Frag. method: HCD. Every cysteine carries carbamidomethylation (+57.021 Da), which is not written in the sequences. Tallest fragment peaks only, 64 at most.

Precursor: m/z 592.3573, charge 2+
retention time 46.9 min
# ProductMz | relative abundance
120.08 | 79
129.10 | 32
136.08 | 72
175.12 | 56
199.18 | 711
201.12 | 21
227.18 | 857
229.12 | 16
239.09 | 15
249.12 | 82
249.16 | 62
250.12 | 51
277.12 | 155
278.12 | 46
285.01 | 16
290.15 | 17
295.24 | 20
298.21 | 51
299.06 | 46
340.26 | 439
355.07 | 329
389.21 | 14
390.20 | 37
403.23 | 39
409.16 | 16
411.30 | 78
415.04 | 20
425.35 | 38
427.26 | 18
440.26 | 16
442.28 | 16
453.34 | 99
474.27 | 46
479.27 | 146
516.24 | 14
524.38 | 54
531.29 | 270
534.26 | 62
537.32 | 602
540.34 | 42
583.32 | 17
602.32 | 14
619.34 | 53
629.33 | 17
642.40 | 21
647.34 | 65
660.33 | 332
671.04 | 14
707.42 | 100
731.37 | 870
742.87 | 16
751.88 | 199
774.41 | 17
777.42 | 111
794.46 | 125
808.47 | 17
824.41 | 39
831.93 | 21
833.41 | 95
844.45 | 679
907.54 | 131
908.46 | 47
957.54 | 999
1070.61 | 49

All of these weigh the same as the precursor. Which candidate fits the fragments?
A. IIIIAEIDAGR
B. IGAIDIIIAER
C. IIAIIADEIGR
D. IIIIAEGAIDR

(D)
Matches among the b and y ions: 12 for A, 2 for B, 10 for C and 14 for D.

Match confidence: 0.99
Identified fragments: y1 175.12, a2 199.18, ID-28 internal 201.12, b2 227.18, ID internal 229.12, y2 290.15, IIA internal 298.21, b3 340.26, y3 403.23, IIIA internal 411.30, a4 425.35, IIAE internal 427.26, b4 453.34, y4 474.27, y9^2 479.27, b5 524.38, y5 531.29, y6 660.33, y7 731.37, y8 844.45, y9 957.54